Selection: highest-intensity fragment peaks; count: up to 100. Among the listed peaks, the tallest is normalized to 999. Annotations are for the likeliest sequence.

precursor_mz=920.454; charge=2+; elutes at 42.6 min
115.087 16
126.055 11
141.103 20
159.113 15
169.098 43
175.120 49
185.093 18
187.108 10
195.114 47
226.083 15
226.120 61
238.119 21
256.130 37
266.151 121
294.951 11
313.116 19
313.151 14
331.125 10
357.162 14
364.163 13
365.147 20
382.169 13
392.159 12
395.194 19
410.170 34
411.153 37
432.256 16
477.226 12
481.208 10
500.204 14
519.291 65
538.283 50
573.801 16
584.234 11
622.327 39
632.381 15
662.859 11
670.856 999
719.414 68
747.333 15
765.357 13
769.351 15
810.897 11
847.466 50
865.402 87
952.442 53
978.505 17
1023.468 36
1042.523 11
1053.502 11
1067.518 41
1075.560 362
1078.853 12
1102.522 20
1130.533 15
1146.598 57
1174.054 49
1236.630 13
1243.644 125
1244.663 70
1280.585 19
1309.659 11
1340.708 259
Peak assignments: {"175.120": "y1", "432.256": "y4", "519.291": "y5", "632.381": "y6", "719.414": "y7", "847.466": "y8", "978.505": "y9", "1075.560": "y10", "538.283": "y10(2+)", "1146.598": "y11", "573.801": "y11(2+)", "1243.644": "y12", "622.327": "y12(2+)", "1340.708": "y13", "670.856": "y13(2+)", "331.125": "b3", "226.083": "b2-H2O", "313.116": "b3-H2O", "410.170": "b4-H2O", "411.153": "b4-NH3", "481.208": "b5-H2O", "747.333": "b8-NH3", "141.103": "internal PA-CO", "169.098": "internal PA", "185.093": "internal SP", "195.114": "internal PP", "238.119": "internal SPA-H2O", "256.130": "internal SPA", "266.151": "internal PAP", "357.162": "internal PMQ"}
Best candidate: ENSPAPPAPMQSISSGIR isolated at M+1
P(correct): 0.90
Formula: C77H127N23O27S | Monoisotopic mass: 1837.8992 Da | Matched intensity: 78% | Cleavages seen: 12 of 17 | Source protein: Transmembrane protein 184A (TMEM184A, Q6ZMB5) | Protein positions: 334-351 | Protein's organism: Homo sapiens | Neutral mass: 1838.893 Da (M+1 peak) | Residues whose order the peaks leave open: E1-S3, P4-A5, S15-I17

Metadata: Taxon: Homo sapiens. Peptides were produced with trypsin as the protease. Dissociation method: HCD.